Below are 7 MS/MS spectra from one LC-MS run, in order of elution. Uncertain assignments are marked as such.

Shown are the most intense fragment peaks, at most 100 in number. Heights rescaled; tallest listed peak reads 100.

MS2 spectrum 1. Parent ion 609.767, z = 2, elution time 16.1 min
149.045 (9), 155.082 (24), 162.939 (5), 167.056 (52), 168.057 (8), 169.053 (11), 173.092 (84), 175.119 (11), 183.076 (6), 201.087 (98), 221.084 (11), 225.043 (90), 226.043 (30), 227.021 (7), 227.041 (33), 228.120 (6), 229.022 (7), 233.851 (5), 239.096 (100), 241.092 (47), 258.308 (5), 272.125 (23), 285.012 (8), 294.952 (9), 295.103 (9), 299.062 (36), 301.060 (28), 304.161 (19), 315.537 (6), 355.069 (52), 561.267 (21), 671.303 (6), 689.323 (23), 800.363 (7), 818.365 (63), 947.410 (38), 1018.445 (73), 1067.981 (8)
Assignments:
m/z 173.092: a2+
m/z 175.119: y1+
m/z 183.076: b2-H2O+
m/z 201.087: b2+
m/z 272.125: b3+
m/z 304.161: y2+
m/z 561.267: y4+
m/z 689.323: y5+
m/z 818.365: y6+
m/z 947.410: y7+
m/z 1018.445: y8+
Putative peptide: AEAEQ[+0.9840]QQQ[+0.9840]ER - 0.60; alternatively AEAEQ[+0.9840]QQ[+0.9840]QER - 0.35
The doubt is over which residue is modified.

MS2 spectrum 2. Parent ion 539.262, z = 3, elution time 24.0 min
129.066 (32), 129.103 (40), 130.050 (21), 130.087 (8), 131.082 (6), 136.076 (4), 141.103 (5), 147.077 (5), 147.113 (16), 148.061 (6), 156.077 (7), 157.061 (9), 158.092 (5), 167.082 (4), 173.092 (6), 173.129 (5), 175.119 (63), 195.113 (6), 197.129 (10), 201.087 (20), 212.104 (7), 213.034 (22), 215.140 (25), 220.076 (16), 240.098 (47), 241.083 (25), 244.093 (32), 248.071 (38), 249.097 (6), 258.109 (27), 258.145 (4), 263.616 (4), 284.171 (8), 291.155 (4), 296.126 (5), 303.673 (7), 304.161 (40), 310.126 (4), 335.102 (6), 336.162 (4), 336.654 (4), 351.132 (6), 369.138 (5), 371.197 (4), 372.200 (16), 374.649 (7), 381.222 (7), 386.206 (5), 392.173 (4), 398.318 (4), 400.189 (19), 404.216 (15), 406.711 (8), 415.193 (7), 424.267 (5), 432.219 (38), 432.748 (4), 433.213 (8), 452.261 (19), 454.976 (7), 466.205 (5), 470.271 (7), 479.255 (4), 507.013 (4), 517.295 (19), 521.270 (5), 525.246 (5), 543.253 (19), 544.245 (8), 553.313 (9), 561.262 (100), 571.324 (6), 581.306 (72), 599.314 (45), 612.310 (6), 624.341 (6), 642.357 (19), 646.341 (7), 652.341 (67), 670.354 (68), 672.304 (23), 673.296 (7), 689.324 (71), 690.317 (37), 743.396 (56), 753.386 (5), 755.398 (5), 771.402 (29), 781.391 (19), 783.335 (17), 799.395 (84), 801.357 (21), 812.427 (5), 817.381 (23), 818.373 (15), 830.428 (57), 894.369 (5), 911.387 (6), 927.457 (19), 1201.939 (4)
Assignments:
m/z 158.092: y1-NH3+
m/z 173.092: int. AE-CO
m/z 175.119: y1+
m/z 201.087: int. AE
m/z 215.140: a2+
m/z 240.098: int. EQ-H2O
m/z 258.109: int. EQ
m/z 291.155: b5-H2O++
m/z 304.161: y2+
m/z 336.162: y5-H2O++
m/z 336.654: y5-NH3++
m/z 381.222: b3-H2O+
m/z 400.189: y6-H2O++
m/z 415.193: y3-NH3+
m/z 432.219: y3+
m/z 452.261: b4-H2O+
m/z 470.271: b4+
m/z 543.253: y4-H2O+
m/z 544.245: y4-NH3+
m/z 561.262: y4+
m/z 571.324: a5+
m/z 581.306: b5-H2O+
m/z 599.314: b5+
m/z 642.357: a6+
m/z 652.341: b6-H2O+
m/z 670.354: b6+
m/z 672.304: y5-NH3+
m/z 689.324: y5+
m/z 771.402: a7+
m/z 781.391: b7-H2O+
m/z 799.395: b7+
m/z 817.381: y6+
m/z 927.457: b8+
Putative peptide: EIRAEAEQQQ[+0.9840]QER - 0.80; alternatively EIRAEAEQQQQ[+0.9840]ER - 0.15
The doubt is over which residue is modified.

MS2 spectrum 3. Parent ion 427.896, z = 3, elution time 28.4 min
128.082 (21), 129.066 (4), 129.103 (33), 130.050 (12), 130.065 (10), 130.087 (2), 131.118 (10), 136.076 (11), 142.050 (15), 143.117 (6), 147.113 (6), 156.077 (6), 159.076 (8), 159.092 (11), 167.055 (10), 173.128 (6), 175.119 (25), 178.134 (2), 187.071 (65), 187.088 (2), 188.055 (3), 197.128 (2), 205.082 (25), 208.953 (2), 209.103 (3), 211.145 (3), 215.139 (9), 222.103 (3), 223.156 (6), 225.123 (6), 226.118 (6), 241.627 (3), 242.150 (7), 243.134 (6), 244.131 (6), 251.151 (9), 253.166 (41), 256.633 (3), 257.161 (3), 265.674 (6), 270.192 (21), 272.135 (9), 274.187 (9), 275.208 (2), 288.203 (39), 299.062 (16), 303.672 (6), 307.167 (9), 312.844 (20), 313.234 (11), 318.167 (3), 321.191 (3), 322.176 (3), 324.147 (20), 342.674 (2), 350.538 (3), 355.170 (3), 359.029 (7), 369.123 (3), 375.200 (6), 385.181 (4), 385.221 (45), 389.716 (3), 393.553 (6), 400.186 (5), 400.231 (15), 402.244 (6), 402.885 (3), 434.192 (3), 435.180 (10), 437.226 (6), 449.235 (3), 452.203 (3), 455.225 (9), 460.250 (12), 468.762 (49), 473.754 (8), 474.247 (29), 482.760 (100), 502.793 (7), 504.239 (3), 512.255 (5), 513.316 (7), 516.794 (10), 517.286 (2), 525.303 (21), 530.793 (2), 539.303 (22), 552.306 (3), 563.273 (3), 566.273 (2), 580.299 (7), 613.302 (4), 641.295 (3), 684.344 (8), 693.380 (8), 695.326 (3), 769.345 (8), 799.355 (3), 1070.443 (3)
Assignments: -
Putative peptide: unidentified

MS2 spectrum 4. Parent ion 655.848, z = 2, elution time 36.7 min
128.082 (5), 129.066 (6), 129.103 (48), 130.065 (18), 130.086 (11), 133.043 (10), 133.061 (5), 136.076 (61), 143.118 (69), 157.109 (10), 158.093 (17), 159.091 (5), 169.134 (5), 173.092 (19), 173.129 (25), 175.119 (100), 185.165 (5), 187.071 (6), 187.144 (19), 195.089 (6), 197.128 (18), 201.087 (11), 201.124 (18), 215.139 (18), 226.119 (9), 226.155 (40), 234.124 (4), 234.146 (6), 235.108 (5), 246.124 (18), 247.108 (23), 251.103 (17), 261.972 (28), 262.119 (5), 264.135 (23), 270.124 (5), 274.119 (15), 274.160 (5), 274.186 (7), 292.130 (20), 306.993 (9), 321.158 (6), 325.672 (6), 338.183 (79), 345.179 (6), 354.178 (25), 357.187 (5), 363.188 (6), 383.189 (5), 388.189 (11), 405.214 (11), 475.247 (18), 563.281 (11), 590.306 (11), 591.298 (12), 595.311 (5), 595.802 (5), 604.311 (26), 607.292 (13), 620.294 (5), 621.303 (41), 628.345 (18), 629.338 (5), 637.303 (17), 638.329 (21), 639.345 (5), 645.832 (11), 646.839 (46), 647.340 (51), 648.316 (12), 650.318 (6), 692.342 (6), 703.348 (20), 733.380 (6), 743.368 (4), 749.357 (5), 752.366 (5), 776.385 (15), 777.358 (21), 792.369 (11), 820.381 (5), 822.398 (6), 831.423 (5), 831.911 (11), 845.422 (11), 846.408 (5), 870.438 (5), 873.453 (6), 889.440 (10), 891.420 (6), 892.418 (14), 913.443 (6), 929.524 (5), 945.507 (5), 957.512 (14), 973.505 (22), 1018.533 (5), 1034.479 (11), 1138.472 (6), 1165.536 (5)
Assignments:
m/z 136.076: imm(Y)
m/z 157.109: y1-H2O+
m/z 158.093: y1-NH3+
m/z 175.119: y1+
m/z 264.135: a2+
m/z 274.119: b2-H2O+
m/z 292.130: b2+
m/z 321.158: y2-NH3+
m/z 338.183: y2+
m/z 388.189: b3-NH3+
m/z 405.214: b3+
m/z 637.303: y5+
m/z 646.839: p-H2O++
m/z 647.340: p-NH3++
m/z 973.505: b8+
Putative peptide: QYLLRP[+15.9949]GEYR - 0.45

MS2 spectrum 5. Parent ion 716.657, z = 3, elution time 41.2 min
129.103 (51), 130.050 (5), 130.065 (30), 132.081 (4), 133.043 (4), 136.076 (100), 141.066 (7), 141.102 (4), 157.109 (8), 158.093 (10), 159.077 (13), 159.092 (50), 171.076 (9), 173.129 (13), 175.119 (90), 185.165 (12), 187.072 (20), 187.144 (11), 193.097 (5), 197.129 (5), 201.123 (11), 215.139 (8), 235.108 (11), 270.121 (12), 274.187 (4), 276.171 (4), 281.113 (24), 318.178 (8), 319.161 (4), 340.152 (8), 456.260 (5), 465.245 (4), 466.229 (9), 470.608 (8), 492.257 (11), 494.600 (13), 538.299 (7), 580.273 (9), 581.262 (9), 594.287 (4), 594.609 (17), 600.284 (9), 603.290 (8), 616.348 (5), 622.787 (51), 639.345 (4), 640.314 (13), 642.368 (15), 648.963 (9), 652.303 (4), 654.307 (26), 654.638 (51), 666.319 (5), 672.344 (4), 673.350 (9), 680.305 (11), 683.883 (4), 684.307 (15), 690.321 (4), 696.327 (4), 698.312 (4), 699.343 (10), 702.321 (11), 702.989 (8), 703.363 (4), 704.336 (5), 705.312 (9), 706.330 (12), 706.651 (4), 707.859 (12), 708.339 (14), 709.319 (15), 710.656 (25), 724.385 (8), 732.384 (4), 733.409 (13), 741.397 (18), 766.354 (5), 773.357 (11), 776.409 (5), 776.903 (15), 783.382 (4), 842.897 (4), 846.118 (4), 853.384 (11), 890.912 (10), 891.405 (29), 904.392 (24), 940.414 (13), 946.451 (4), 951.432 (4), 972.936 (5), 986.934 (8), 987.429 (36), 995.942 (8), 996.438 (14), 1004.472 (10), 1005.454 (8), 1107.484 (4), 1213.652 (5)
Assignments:
m/z 136.076: imm(Y)
m/z 157.109: y1-H2O+
m/z 158.093: y1-NH3+
m/z 159.077: a2+
m/z 159.092: imm(W)
m/z 175.119: y1+
m/z 187.072: b2+
m/z 600.284: y14+++
m/z 603.290: b5+
m/z 622.787: y10++
m/z 654.638: y15+++
m/z 680.305: y11++
m/z 710.656: p-H2O+++
m/z 766.354: y6-NH3+
m/z 783.382: y6+
m/z 853.384: y7-NH3+
m/z 890.912: y14-H2O++
m/z 891.405: y14-NH3++
m/z 904.392: b7+
m/z 940.414: y8-NH3+
m/z 972.936: y15-NH3++
m/z 987.429: b16++
m/z 1005.454: b8+
Putative peptide: GEYPRWN[+0.9840]TWSSSYRSDR - 0.85

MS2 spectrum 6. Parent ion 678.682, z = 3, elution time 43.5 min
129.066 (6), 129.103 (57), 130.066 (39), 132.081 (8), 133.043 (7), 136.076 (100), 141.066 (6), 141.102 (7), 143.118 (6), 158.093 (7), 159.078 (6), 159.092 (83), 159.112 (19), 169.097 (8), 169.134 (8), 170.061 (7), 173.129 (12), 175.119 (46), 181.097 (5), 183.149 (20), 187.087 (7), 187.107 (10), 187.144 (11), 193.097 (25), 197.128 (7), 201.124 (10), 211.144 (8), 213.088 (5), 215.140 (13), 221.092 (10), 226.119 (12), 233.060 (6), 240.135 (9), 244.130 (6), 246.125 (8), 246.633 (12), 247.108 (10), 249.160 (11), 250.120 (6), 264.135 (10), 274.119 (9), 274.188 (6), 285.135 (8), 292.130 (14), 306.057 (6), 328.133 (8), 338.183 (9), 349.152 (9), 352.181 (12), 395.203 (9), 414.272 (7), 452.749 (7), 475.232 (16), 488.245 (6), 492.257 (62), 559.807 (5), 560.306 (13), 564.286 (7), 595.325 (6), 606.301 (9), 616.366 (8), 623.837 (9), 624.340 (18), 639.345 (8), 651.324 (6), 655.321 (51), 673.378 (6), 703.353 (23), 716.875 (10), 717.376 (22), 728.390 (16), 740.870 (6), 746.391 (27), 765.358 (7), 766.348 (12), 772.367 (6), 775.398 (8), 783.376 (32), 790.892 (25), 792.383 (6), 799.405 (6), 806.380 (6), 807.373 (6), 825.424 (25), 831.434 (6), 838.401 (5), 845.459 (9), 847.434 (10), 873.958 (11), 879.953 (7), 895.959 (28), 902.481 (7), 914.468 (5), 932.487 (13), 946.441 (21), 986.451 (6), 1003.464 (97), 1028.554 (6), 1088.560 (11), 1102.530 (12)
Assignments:
m/z 136.076: imm(Y)
m/z 141.066: int. GT-H2O
m/z 158.093: y1-NH3+
m/z 159.078: int. GT
m/z 159.092: imm(W)
m/z 159.112: a2+
m/z 169.097: b2-H2O+
m/z 175.119: y1+
m/z 187.107: b2+
m/z 193.097: int. GY-CO
m/z 221.092: int. GY
m/z 246.633: y4++
m/z 264.135: int. YQ-CO
m/z 292.130: int. YQ
m/z 338.183: y2+
m/z 349.152: int. GYQ
m/z 395.203: y3+
m/z 414.272: b4+
m/z 475.232: y4-NH3+
m/z 492.257: y4+
m/z 655.321: y5+
m/z 728.390: b8-H2O+
m/z 766.348: y6-NH3+
m/z 783.376: y6+
m/z 914.468: b9-H2O+
m/z 932.487: b9+
m/z 946.441: y7+
m/z 986.451: y8-NH3+
m/z 1003.464: y8+
m/z 1088.560: b11+
m/z 1102.530: y9+
Putative peptide: SVKVSSGTWVGYQYPGYR - 0.99

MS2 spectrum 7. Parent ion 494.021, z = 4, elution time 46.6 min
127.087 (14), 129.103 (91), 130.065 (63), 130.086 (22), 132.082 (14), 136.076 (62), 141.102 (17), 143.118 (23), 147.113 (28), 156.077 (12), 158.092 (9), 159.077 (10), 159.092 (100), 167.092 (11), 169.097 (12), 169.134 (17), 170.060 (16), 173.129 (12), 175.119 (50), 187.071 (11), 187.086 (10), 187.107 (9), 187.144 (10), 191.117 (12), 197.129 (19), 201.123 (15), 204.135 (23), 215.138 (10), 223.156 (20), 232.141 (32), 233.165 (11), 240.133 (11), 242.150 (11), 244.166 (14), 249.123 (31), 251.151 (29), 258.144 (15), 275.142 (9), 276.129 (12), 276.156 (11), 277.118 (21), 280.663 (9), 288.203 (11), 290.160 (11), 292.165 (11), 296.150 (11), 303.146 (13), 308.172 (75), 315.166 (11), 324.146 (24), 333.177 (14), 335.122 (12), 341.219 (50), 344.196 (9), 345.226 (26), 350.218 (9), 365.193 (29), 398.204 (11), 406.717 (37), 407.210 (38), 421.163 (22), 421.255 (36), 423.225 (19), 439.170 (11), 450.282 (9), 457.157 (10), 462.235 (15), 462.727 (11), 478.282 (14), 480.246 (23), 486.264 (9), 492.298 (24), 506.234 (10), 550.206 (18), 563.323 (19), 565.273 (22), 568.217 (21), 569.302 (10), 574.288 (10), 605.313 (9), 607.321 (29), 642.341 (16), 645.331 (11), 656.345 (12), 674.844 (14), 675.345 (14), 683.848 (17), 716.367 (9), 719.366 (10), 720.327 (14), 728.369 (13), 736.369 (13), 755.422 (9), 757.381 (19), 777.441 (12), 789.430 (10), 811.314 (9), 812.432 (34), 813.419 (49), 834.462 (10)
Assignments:
m/z 129.103: y1-H2O+
m/z 130.086: y1-NH3+
m/z 136.076: imm(Y)
m/z 143.118: a2+
m/z 147.113: y1+
m/z 258.144: y2-H2O+
m/z 276.156: y2+
m/z 290.160: b3-H2O+
m/z 308.172: b3+
m/z 421.255: b4+
m/z 423.225: y3+
m/z 656.345: y10++
m/z 719.366: b13++
m/z 728.369: y12++
m/z 777.441: y6+
Putative peptide: AVHLPSGGQYK[+58.0055]IQIFEK - 0.70

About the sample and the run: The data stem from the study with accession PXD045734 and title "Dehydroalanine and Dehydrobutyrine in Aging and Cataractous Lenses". Species of origin: Homo sapiens. Sample details: material: lens fiber cells; extract: urea-insoluble fraction; lens region: outer nucleus. The digesting enzyme was trypsin. How were the spectra acquired? On Q Exactive, using HCD.